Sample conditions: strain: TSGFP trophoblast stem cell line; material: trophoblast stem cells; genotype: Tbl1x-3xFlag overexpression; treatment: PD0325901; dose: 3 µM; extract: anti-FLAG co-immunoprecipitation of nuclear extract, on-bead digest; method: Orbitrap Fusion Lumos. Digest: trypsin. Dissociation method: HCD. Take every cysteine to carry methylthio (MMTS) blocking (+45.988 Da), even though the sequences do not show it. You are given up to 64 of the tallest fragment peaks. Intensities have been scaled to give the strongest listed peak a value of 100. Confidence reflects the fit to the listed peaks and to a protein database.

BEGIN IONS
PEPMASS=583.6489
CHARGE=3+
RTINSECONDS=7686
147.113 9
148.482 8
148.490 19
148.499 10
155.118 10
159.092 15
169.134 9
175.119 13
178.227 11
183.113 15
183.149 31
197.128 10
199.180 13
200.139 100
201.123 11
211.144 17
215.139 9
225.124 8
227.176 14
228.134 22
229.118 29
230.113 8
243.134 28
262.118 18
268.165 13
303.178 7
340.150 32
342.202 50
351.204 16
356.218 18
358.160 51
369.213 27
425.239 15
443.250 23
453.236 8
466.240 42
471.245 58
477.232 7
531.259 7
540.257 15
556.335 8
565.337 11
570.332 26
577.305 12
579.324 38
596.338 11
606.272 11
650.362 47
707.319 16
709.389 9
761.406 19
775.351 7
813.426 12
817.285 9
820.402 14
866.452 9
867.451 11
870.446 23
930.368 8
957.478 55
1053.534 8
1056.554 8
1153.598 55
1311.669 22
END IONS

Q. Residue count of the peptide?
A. The peptide is 16 residues long.

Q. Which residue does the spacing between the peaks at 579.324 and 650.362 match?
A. The interval measures 71.038 and matches alanine (A), residue mass 71.037.

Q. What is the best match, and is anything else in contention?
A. NIPIGTPVSGYALYQR
Chance of being right: 0.99
Close rivals: none

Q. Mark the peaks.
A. 175.119: y1 | 200.139: a2 | 228.134: b2 | 268.165: internal-PIG | 303.178: y2 | 369.213: internal-PIGT | 466.240: y3 | 565.337: internal-PIGTPV | 577.305: y10^2 | 579.324: y4 | 596.338: b6 | 650.362: y5 | 761.406: y14^2 | 813.426: y6 | 870.446: y7 | 957.478: y8 | 1056.554: y9 | 1153.598: y10 | 1311.669: y12

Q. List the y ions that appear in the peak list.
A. y1, y2, y3, y4, y5, y6, y7, y8, y9, y10, y12 and y14.

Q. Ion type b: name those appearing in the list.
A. b2 and b6.

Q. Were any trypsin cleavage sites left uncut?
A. Count: 0.